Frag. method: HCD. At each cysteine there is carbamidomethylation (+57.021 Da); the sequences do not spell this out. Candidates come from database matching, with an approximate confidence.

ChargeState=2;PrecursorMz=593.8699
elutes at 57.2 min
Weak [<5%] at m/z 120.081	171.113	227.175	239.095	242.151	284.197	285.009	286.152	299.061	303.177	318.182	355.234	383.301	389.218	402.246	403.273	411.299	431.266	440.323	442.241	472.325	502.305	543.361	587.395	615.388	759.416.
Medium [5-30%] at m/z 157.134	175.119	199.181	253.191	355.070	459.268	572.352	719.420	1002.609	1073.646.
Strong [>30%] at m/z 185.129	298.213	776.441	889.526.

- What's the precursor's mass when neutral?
  A neutral mass of 1185.725 Da follows from (m/z − 1.00728) × 2.

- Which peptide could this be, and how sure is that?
  1. IALLGFLGVQR 0.99

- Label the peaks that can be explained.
    120.081 imm F
  157.134 a2
  171.113 internal LG
  175.119 y1
  185.129 b2
  199.181 internal LL-CO
  227.175 internal LL
  284.197 internal LLG
  286.152 y2-NH3
  298.213 b3
  303.177 y2
  318.182 internal LGF
  355.234 internal ALLG
  383.301 a4
  402.246 y3
  411.299 b4
  431.266 internal LLGF
  442.241 y4-NH3
  459.268 y4
  572.352 y5
  587.395 a6
  615.388 b6
  719.420 y6
  759.416 y7-NH3
  776.441 y7
  889.526 y8
  1002.609 y9
  1073.646 y10